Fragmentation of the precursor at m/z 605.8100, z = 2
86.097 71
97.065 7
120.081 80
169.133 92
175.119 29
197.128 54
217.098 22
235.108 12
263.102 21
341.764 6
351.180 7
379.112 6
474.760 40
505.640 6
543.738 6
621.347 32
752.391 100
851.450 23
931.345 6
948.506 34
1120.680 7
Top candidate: FDPVMFWIR
Conf.: 99%
Lower-ranked matches: none found
PTMs: none | Molecular formula: C60H83N13O12S | Precursor mass error: +4.1 ppm | Backbone bonds with an ion: 5 of 8 | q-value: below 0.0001 | Protein: Large ribosomal subunit protein mL37 (mrpl-37, O18199) | Protein positions: 162-170 | Organism: Caenorhabditis elegans | Neutral mass: 1209.605 Da | Stretches of unproven order: F1-D2, F6-I8
Annotation:
- imm. L/I, 86.097
- imm. F, 120.081
- int(PV-CO), 169.133
- y1, 175.119
- int(PV), 197.128
- a2, 235.108
- b2, 263.102
- y7 2+, 474.760
- y4, 621.347
- y5, 752.391
- y6, 851.450
- y7, 948.506

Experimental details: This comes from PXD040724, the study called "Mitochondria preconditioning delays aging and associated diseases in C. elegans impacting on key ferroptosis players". Sample: Caenorhabditis elegans. Experimental condition: material: whole worms; extract: tryptic digest of worm lysate. Enzyme used for proteolysis: trypsin. These spectra were measured on Q Exactive.